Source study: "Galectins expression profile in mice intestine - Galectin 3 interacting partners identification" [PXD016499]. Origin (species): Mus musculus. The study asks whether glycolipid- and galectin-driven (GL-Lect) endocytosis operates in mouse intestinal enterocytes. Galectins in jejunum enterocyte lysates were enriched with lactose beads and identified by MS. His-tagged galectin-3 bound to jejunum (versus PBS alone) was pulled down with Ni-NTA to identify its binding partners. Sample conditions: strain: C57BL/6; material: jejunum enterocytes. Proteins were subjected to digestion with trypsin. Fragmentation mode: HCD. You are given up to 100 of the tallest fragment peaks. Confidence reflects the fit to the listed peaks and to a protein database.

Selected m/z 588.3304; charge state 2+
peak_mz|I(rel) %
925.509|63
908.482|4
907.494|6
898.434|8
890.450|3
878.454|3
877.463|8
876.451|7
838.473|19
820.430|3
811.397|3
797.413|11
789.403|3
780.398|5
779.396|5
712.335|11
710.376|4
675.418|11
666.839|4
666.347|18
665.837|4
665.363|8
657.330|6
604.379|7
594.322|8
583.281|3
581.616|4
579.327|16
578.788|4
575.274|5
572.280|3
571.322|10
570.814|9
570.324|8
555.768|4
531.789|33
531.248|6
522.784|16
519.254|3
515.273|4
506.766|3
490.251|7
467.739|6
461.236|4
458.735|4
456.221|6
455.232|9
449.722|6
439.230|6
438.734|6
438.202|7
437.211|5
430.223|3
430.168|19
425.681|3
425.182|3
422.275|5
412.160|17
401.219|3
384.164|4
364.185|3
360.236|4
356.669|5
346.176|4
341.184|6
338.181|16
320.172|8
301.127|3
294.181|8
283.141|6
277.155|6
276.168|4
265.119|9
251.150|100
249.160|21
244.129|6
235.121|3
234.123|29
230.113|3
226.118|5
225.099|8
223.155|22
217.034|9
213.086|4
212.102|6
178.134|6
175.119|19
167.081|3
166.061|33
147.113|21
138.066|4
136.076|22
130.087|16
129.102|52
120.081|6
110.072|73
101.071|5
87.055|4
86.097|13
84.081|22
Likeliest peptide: LHSYATSIRK, probability 0.99
Formula: C52H86N16O15; Matched intensity: 52%; Bonds covered: 6 of 9; Protein: Isocitrate dehydrogenase [NAD] subunit gamma 1, mitochondrial (Idh3g, P70404); Residues: 341-350; Taxon: Mus musculus; Measured neutral mass: 1174.646 Da
Explained peaks:
84.081	immonium K-NH3
86.097	immonium L/I
110.072	immonium H
129.102	y1-H2O
130.087	y1-NH3
136.076	immonium Y
147.113	y1
223.155	a2
225.099	int HS
251.150	b2
294.181	y5-NH3++
320.172	b3-H2O
338.181	b3
506.766	b9-NH3++
515.273	b9++
522.784	y9-H2O++
531.789	y9++
572.280	b5
579.327	precursor-H2O++
604.379	y5
675.418	y6
838.473	y7
907.494	y8-H2O
908.482	y8-NH3
925.509	y8
Probably co-isolated: EYHPDKNPNAGDKFK, 3+, precursor 587.28. Ions: y3 422.275, b3 430.168, y5 594.322, y6 665.363, y8 876.451